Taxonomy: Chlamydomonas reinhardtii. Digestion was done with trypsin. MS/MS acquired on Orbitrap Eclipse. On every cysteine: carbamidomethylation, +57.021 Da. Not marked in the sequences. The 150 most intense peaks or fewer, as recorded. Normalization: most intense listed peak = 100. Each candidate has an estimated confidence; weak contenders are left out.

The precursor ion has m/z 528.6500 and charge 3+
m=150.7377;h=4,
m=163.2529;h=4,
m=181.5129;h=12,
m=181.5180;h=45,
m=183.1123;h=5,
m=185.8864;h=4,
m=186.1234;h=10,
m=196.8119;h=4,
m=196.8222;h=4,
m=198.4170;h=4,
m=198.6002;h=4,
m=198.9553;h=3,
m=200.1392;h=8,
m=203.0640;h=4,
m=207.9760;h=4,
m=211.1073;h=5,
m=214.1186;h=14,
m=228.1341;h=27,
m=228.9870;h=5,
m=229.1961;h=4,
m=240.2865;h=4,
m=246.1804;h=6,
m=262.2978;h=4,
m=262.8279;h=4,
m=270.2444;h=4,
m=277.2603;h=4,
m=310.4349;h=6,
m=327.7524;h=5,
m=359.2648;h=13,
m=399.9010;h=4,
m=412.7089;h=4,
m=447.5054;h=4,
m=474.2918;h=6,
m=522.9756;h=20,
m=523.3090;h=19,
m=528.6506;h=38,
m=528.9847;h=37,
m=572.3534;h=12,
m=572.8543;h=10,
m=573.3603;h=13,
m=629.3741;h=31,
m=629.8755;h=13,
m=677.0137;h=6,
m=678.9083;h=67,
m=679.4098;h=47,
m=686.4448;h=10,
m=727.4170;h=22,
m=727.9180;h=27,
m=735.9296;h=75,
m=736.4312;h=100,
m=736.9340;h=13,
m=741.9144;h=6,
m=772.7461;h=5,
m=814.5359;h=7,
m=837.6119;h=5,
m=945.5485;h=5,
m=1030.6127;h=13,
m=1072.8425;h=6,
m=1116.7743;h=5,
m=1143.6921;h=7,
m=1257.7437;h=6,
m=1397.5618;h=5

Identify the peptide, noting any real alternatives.
INVNLTDKLVDLVK, high

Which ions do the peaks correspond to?
186.12 -> int(NV-CO) | 200.14 -> a2 | 211.11 -> b2-NH3 | 214.12 -> int(NV) | 228.13 -> b2 | 246.18 -> y2 | 359.26 -> y3 | 474.29 -> y4 | 522.98 -> precursor-NH3³⁺ | 523.31 -> precursor-NH3³⁺+i | 528.65 -> precursor³⁺ | 528.98 -> precursor³⁺+i | 572.35 -> y10²⁺ | 572.85 -> y10²⁺+i | 573.36 -> y5 | 629.37 -> y11²⁺ | 629.88 -> y11²⁺+i | 678.91 -> y12²⁺ | 679.41 -> y12²⁺+i | 686.44 -> y6 | 727.42 -> y13-NH3²⁺ | 727.92 -> y13-NH3²⁺+i | 735.93 -> y13²⁺ | 736.43 -> y13²⁺+i | 736.93 -> y13²⁺+2i | 814.54 -> y7 | 1030.61 -> y9 | 1143.69 -> y10 | 1257.74 -> y11

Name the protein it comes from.
Zygote-specific Zys3 like protein (EZY9, A2PZC0), residues 25 to 38.

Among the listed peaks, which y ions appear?
y2, y3, y4, y5, y6, y7, y9, y10, y11, y12 and y13.

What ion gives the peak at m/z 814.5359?
m/z 814.5359 is assigned as y7, that is, the last 7 residues (KLVDLVK), charge 1+.

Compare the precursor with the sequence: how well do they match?
Error -0.8 ppm vs. calculated m/z 528.6504.